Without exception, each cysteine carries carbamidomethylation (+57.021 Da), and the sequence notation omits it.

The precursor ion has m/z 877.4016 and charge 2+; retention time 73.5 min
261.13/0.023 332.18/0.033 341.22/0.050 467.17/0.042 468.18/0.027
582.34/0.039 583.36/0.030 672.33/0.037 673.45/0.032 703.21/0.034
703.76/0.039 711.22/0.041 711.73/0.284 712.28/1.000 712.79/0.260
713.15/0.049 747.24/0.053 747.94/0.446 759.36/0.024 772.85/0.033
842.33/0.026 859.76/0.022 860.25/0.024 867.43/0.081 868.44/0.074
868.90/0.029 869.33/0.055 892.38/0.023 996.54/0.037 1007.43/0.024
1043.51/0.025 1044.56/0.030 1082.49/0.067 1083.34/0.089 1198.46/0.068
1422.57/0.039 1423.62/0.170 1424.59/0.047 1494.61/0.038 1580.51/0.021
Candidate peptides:
1) LFAPQDSQGVEDYER, probability 99%
Chemical formula: C76H112N20O28
Precursor mass error: -3.9 ppm
Bonds covered: 8 of 14
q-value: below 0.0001
Protein: SSD domain-containing protein (AB1Y20_009680, A0AB34K6L1)
Protein positions: 66-80
Species: Prymnesium parvum
Order taken from the database: L1-F2, P4-D6, G9-V10, Y13-R15
Assigned peaks:
467.17: y3
582.34: y4
711.22: y5
867.43: y7
1082.49: y9
712.28: y12++
747.24: y13++
261.13: b2
332.18: b3
672.33: b6
759.36: b7
1043.51: b10

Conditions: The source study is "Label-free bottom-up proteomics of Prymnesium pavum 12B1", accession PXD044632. Derived from Prymnesium parvum. Experimental condition: strain: 12B1; material: lyophilized cell pellet; extract: tryptic peptides (urea/SDS lysate). Cleavage enzyme: trypsin. Setup: Orbitrap Fusion, CID. Fragment tolerance: 0.5 m/z.